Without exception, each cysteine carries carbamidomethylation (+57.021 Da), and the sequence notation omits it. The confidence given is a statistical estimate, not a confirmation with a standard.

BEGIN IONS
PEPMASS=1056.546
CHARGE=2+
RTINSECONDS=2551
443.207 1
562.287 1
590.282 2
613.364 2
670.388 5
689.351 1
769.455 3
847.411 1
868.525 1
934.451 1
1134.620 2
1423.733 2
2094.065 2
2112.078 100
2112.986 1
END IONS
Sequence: LAEEFVSAMEHVVGPQAAVK (confidence 90%)
Modified residues: none | Calculated monoisotopic mass: 2111.0721 Da | Cleavages seen: 9 of 19 | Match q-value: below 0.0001 | Protein's organism: Caulobacter vibrioides | Precursor neutral mass: 2111.077 Da | Stretches of unproven order: L1-E4, S7-A8, E10-H11, P15-K20
Fragment matches:
613.364	y6
670.388	y7
769.455	y8
868.525	y9
1134.620	y11
1423.733	y14
443.207	b4
590.282	b5
689.351	b6
847.411	b8
562.287	a5
2112.078	prec

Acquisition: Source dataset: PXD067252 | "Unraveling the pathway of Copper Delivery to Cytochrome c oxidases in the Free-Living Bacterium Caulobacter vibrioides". Taxon: Caulobacter vibrioides NA1000. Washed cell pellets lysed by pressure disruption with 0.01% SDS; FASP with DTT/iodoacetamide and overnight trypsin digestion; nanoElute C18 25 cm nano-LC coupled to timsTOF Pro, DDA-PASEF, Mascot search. Sample conditions: strain: NA1000; material: whole cells. Protein digestion was performed with trypsin. MS/MS acquired on timsTOF Pro.